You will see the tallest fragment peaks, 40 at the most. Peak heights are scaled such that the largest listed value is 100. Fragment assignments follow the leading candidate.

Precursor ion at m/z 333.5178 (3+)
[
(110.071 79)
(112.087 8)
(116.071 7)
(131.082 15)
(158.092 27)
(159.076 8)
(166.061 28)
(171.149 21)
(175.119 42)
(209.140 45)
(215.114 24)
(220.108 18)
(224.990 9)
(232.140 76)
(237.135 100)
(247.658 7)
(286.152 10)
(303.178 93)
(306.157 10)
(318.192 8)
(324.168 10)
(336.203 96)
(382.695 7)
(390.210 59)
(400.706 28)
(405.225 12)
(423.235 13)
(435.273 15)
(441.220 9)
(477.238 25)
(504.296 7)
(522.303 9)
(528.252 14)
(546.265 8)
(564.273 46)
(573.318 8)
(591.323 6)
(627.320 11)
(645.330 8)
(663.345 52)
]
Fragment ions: immonium H (110.07) | immonium R-NH3 (112.09) | internal SA-CO (131.08) | y1-NH3 (158.09) | internal SA (159.08) | a2 (171.15) | y1 (175.12) | internal VH-CO (209.14) | y2-NH3 (215.11) | y2 (232.14) | internal VH (237.14) | y3-NH3 (286.15) | y3 (303.18) | internal HVS-H2O (306.16) | b3-H2O (318.19) | internal HVS (324.17) | b3 (336.20) | y4 (390.21) | y8^2 (400.71) | internal VHVS (423.24) | b4 (435.27) | y5 (477.24) | b5-H2O (504.30) | b5 (522.30) | y6-H2O (546.27) | y6 (564.27) | b6-H2O (591.32) | y7-H2O (645.33) | y7 (663.35)
Interpretation: VVHVSSSAGR (confidence 0.99)
Mods: none | Molecular formula: C41H71N15O14 | Error: +1.1 ppm | Share of listed intensity explained: 88% | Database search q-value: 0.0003 | Neutral mass: 997.532 Da | Order not fixed by the main ion series: none

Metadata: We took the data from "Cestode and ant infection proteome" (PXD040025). Origin (species): Temnothorax nylanderi. Cleavage enzyme: trypsin. Instrument used: Q Exactive HF. Fragmentation used: HCD.